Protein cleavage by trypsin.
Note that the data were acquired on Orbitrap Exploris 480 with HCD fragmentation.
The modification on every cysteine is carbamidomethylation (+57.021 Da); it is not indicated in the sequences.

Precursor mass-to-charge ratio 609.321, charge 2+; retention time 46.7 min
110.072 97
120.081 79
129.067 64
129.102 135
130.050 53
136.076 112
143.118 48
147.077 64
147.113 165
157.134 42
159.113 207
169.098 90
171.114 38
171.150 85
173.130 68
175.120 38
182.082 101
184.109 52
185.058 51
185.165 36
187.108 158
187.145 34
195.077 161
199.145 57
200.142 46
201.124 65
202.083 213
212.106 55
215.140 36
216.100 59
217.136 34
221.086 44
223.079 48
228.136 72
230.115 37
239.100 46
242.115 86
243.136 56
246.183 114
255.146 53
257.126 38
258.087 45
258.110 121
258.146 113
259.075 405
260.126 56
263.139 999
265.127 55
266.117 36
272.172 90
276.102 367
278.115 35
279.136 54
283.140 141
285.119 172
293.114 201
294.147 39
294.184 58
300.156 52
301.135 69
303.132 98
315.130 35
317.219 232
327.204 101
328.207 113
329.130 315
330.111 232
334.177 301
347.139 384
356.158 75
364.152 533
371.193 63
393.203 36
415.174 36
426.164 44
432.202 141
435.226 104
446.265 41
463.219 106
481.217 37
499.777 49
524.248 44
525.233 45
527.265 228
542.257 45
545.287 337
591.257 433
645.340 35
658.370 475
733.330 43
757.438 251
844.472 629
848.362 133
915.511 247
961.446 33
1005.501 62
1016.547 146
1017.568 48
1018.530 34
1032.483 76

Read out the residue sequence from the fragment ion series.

The neutral mass of the precursor (m/z 609.321, 2+) is 1216.627 Da.

y ladder, read from the C-terminal end, beginning with water plus a proton (19.018):
y1 175.120: +156.102 = R
y2 272.172: +97.052 = P
y3 432.202: +160.030 = C(+57.02)
y4 545.287: +113.085 = L/I
y5 658.370: +113.083 = L/I
y6 757.438: +99.068 = V
y7 844.472: +87.034 = S
y8 915.511: +71.039 = A
y9 1016.547: +101.036 = T
End of the y ladder to MH+: 201.09 = a mass that would fit N + S

Stepping through the b ions from the N-terminus, beginning from a proton (1.007):
b2 202.083: +201.076 = a mass that would fit N + S
b3 303.132: +101.049 = T

From these steps alone: <201.076>TASVLLCPR. Read L as L or I.

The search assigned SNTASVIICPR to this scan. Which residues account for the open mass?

Gap 201.076 -> SN (201.075)
Peptide mass: 1216.623 Da (calculated).

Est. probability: 99%
Peak annotations: y1 175.120; y2 272.172; y3 432.202; y4 545.287; y5 658.370; y6 757.438; y7 844.472; y8 915.511; y9 1016.547; b2 202.083; b3 303.132; y2-NH3 255.146; y3-NH3 415.174; y9-H2O++ 499.777; b2-NH3 185.058; b3-H2O 285.119; b4-H2O 356.158; b6-H2O 542.257; int(TAS-H2O) 242.115; int(ASV) 258.146; int(TAS) 260.126